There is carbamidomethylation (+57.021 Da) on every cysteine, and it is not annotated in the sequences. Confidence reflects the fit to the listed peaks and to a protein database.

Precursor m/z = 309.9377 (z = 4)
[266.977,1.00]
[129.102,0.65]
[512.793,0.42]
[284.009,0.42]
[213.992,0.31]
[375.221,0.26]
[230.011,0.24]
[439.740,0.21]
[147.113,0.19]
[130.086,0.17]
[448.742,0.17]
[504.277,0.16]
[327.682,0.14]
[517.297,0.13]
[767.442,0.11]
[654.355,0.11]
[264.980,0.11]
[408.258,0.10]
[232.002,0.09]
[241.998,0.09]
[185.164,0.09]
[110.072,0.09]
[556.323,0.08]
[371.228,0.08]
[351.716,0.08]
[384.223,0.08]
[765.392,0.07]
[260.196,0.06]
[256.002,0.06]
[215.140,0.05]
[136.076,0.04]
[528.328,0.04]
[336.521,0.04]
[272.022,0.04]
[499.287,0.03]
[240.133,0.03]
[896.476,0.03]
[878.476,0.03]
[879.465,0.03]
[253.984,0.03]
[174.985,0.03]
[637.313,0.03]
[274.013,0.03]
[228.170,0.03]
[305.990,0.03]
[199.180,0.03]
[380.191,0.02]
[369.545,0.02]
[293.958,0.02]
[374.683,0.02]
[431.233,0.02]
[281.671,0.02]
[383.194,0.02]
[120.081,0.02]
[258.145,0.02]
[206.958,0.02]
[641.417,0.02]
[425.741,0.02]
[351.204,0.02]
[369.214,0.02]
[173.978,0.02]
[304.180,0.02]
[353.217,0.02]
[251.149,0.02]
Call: IVKEIHEQLK - 99%
Modified residues: none | Molecular formula: C56H97N15O16 | Calculated mass: 1235.7238 Da | Error: -1.7 ppm | Share of listed intensity explained: 49% | Bond coverage: 8 of 9 | Organism: Homo sapiens | Precursor neutral mass: 1235.722 Da | Order not shown by the fragments: E7-Q8
Peak annotations: 110.07 is Imm-H | 129.10 is y1-H2O+ | 130.09 is y1-NH3+ | 147.11 is y1+ | 185.16 is a2+ | 260.20 is y2+ | 327.68 is y5++ | 351.72 is b6-H2O++ | 371.23 is y3-NH3+ | 375.22 is y9+++ | 380.19 is int EIH | 384.22 is y6++ | 439.74 is y7-H2O++ | 448.74 is y7++ | 499.29 is y4-H2O+ | 504.28 is y8-NH3++ | 512.79 is y8++ | 517.30 is y4+ | 654.36 is y5+ | 767.44 is y6+ | 878.48 is y7-H2O+ | 896.48 is y7+

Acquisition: Source species: Homo sapiens. Proteolysis: trypsin. Precursor fragmentation: HCD.